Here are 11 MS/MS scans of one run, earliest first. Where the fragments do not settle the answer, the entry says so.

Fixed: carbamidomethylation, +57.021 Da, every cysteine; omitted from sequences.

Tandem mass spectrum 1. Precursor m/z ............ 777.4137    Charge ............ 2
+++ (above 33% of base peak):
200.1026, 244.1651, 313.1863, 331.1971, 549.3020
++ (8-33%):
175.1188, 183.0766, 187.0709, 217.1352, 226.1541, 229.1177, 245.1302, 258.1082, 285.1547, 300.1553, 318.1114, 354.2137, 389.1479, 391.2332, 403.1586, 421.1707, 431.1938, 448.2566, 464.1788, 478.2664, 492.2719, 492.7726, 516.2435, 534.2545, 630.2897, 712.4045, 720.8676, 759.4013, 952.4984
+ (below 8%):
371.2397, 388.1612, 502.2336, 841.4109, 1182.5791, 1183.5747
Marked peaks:
175.1188,y(1)
492.7726,y(9)^2 M+1
492.2719,y(9)^2
354.2137,y(3)-NH3
712.4045,y(7)
285.1547,b(3)
371.2397,y(3)
841.4109,b(8)
1183.5747,b(12) M+1
1182.5791,b(12)
Best hit: GVQAVDRDANGVPVR via the M+1 peak - 80%

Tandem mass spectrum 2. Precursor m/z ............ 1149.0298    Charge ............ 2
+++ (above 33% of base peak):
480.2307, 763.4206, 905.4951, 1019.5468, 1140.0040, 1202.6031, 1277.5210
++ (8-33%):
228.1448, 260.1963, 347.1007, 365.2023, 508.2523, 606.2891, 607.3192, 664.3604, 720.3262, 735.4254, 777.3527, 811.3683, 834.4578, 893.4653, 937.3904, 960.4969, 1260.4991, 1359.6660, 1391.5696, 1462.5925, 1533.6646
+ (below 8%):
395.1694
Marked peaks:
480.2307,b(4)
1019.5468,b(10)
1277.5210,y(11)
1140.0040,p-NH3^2
905.4951,b(9)
763.4206,b(7)
1359.6660,b(13)
834.4578,b(8)
777.3527,y(7)
1533.6646,y(14)
1462.5925,y(13)
1391.5696,y(12)
664.3604,b(6)
735.4254,a(7)
1260.4991,y(11)-NH3
260.1963,y(2)
937.3904,y(8)
606.2891,y(5)
228.1448,b(2)
720.3262,y(6)
347.1007,internal-ECG
365.2023,b(3)
395.1694,internal-AHDA
Best hit: RAHDALVAANPNECGNCGELK via the M+1 peak - 99%

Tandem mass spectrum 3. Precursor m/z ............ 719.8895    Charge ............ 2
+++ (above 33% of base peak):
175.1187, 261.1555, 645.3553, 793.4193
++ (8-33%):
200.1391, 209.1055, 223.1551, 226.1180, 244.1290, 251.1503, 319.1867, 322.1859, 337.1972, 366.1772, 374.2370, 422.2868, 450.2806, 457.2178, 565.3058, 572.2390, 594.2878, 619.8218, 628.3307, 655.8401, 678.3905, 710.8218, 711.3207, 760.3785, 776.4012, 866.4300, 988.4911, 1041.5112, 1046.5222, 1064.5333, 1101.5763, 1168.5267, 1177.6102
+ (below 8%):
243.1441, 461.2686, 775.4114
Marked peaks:
645.3553,y(6)
261.1555,y(2)
793.4193,b(7)
619.8218,y(11)^2
988.4911,y(9)
251.1503,internal-HI
244.1290,y(2)-NH3
450.2806,b(4)
223.1551,internal-HI-CO
337.1972,b(3)
1101.5763,y(10)
319.1867,b(3)-H2O
565.3058,b(5)
1064.5333,b(10)
678.3905,b(6)
322.1859,internal-AHI
422.2868,a(4)
1046.5222,b(10)-H2O
760.3785,y(7)
1177.6102,b(11)
374.2370,y(3)
200.1391,b(2)
628.3307,y(6)-NH3
776.4012,b(7)-NH3
366.1772,internal-HID
461.2686,y(4)
243.1441,y(2)-H2O
775.4114,b(7)-H2O
Best hit: KAHIDIDPSSINK via the M+1 peak - 99%

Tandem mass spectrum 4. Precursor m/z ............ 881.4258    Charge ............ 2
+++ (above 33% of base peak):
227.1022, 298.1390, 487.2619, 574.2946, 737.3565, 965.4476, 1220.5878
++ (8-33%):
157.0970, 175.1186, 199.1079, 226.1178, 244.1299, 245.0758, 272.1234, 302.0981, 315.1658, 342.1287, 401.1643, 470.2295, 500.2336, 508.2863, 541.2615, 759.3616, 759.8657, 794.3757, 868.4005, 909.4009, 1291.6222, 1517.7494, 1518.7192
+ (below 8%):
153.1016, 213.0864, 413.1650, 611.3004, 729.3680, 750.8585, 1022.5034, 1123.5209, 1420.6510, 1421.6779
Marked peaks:
1220.5878,y(11)
737.3565,y(6)
227.1022,b(2)-NH3
298.1390,internal-PEA
175.1186,y(1)
759.8657,y(14)^2 M+1
1291.6222,y(12)
244.1299,b(2)
794.3757,y(7)
508.2863,y(4)
470.2295,b(4)
759.3616,y(14)^2
909.4009,y(8)
541.2615,b(5)
226.1178,b(2)-H2O
342.1287,internal-DPE
199.1079,internal-PT
413.1650,internal-DPEA
1123.5209,y(10)
213.0864,internal-DP
1420.6510,y(13)
1022.5034,y(9)
750.8585,y(14)-NH3^2
Best hit: KDPEAPTIDGNDAVYR via the M+1 peak - 98%

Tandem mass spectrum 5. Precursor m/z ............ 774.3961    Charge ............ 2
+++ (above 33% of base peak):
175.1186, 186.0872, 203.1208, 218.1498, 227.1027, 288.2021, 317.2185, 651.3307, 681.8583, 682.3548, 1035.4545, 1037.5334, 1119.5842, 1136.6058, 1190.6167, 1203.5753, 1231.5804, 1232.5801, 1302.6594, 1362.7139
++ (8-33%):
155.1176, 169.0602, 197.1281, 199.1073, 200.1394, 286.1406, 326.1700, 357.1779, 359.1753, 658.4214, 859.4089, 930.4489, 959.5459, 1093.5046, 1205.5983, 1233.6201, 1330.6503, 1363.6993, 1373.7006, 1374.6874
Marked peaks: -
Best hit: no confident match

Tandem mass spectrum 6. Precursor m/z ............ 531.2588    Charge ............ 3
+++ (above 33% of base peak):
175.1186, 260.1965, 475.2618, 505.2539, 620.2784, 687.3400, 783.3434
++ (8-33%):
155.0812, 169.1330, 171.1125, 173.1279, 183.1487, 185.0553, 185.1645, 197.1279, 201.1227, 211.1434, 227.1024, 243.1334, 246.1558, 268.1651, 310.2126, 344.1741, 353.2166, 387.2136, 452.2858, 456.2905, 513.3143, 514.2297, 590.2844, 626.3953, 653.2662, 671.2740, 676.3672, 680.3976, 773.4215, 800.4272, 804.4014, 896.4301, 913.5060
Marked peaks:
260.1965,y(2)
773.4215,y(7)
676.3672,y(6)
671.2740,b(6)
653.2662,b(6)-H2O
387.2136,y(7)^2
Best hit: M(ox)DLHSAFPGIMDLK via the M+1 peak - 65%

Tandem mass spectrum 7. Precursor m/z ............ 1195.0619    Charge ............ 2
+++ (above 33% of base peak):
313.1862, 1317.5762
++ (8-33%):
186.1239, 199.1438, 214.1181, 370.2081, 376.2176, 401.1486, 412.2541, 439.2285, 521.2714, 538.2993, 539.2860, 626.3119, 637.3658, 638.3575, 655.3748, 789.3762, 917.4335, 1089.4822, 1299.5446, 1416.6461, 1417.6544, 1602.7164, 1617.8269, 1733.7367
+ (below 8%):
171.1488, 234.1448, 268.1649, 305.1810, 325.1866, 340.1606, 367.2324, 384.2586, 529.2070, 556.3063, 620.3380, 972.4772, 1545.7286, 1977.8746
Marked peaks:
1317.5762,y(13)
313.1862,b(3)
1602.7164,y(16)
917.4335,y(9)
1733.7367,y(17)
626.3119,y(6)
539.2860,y(5)
538.2993,b(6)-H2O
1417.6544,y(14) M+1
1416.6461,y(14)
214.1181,internal-VN
637.3658,b(7)-H2O
186.1239,internal-VN-CO
199.1438,b(2)
521.2714,y(5)-H2O
1089.4822,y(11)
789.3762,y(7)
376.2176,y(4)
401.1486,internal-PMGD
655.3748,b(7)
370.2081,internal-VNVG
412.2541,b(4)
556.3063,b(6)
305.1810,y(3)
234.1448,y(2)
384.2586,a(4)
171.1488,a(2)
972.4772,b(10)
529.2070,internal-PMGDGA
Best hit: VVNVGSVMGEVPMGDGAYSYAASK via the M+1 peak - 99%

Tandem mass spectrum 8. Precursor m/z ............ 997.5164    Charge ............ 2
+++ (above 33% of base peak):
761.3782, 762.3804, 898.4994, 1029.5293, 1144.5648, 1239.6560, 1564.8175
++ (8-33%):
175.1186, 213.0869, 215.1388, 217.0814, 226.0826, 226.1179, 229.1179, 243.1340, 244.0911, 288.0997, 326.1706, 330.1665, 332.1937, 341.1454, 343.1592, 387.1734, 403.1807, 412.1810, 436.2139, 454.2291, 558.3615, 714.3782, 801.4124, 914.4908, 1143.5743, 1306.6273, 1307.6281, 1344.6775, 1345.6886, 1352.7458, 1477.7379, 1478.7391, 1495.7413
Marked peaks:
1239.6560,y(11)
1029.5293,y(9)
1564.8175,y(14)
244.0911,b(2)
326.1706,internal-PDL
914.4908,y(8)
801.4124,y(7)
1352.7458,y(12)
714.3782,y(6)
412.1810,b(4)-H2O
226.0826,b(2)-H2O
343.1592,b(3)
175.1186,y(1)
Best hit: ENVSPDLPLDLSPEIAER - 90%

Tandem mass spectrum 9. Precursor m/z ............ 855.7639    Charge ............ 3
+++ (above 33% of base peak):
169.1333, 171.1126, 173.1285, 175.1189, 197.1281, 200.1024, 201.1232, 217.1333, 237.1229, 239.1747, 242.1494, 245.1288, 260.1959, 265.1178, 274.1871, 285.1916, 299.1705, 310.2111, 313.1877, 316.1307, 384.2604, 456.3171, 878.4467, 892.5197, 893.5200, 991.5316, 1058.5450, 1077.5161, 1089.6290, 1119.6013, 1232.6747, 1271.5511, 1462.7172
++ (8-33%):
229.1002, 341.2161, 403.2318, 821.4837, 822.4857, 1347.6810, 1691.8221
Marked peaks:
1077.5161,y(19)^2
313.1877,internal-AAGL
991.5316,y(9)
171.1126,b(2)
175.1189,y(1)
299.1705,b(4)
878.4467,y(8)
242.1494,b(3)
274.1871,y(2)
316.1307,internal-PMS
1462.7172,y(13)
1232.6747,y(11)
200.1024,internal-AAG
1691.8221,y(15)
403.2318,y(3)
Best hit: VAAGLPMSFTQDDLQIN(-nh3)GHAIEVR - 70%

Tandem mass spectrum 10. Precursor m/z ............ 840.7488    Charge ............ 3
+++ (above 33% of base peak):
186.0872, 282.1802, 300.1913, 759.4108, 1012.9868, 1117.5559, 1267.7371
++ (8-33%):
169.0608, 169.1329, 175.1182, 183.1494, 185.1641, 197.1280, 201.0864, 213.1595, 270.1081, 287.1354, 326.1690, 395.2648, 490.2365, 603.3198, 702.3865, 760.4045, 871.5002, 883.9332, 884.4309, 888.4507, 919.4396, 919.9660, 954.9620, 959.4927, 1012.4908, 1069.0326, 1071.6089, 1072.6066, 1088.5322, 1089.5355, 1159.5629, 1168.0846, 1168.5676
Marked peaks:
1117.5559,y(23)^2
186.0872,b(2)
1012.9868,y(21)^2 M+1
759.4108,y(8)
1012.4908,y(21)^2
213.1595,internal-VL
954.9620,y(20)^2
1159.5629,y(24)-NH3^2
603.3198,y(6)
884.4309,y(18)^2 M+1
169.0608,b(2)-NH3
287.1354,b(3)
919.4396,y(19)^2
326.1690,internal-PLD
490.2365,y(5)
888.4507,y(9)
1168.0846,y(24)^2
959.4927,y(10)
185.1641,internal-VL-CO
883.9332,y(18)^2
702.3865,y(7)
270.1081,b(3)-NH3
175.1182,y(1)
1069.0326,y(22)^2
201.0864,internal-AE
Best hit: GQTPLDAASVQSAIAEAEGVLNGSGR, carrying a sodium ion in place of a proton (+21.982 Da) at an undetermined site - 90%

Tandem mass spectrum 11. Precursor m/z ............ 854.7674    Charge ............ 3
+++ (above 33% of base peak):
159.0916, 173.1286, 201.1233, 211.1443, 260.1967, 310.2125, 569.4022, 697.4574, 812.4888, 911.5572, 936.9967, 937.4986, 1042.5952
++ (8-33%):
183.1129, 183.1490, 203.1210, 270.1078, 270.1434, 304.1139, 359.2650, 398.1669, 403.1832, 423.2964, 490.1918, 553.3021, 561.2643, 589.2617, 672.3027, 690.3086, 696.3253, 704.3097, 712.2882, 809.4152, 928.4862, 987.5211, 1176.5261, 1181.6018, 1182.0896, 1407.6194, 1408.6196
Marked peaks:
937.4986,y(18)^2 M+1
569.4022,y(5)
911.5572,y(9)
812.4888,y(8)
936.9967,y(18)^2
697.4574,y(7)
201.1233,b(2)
173.1286,a(2)
159.0916,imm. W
1042.5952,y(10)
260.1967,y(2)
310.2125,internal-PLV
211.1443,internal-PL
987.5211,y(19)^2
403.1832,b(4)
359.2650,y(3)
304.1139,internal-TSD
183.1129,b(2)-H2O
183.1490,internal-PL-CO
1408.6196,b(13) M+1
490.1918,internal-TSDW
1407.6194,b(13)
589.2617,b(5)
690.3086,b(6)
561.2643,a(5)
423.2964,internal-PLVL
270.1434,b(3)-H2O
672.3027,b(6)-H2O
928.4862,y(18)-NH3^2
Best hit: VTSDWTPGDQLANLMVDGAPLVLK + a sodium ion in place of a proton (+21.982 Da) (site open) - 90%

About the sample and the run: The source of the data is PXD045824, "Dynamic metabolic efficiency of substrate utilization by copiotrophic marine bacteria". Species in the dataset: Alteromonas macleodii and Ruegeria pomeroyi DSS-3. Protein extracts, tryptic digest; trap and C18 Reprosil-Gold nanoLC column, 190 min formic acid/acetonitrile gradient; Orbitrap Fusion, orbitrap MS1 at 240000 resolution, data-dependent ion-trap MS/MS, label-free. Recorded for this sample: strain: DSS-3; material: cells; medium: acetate. The proteins had been digested by trypsin. Data were collected on Orbitrap Fusion.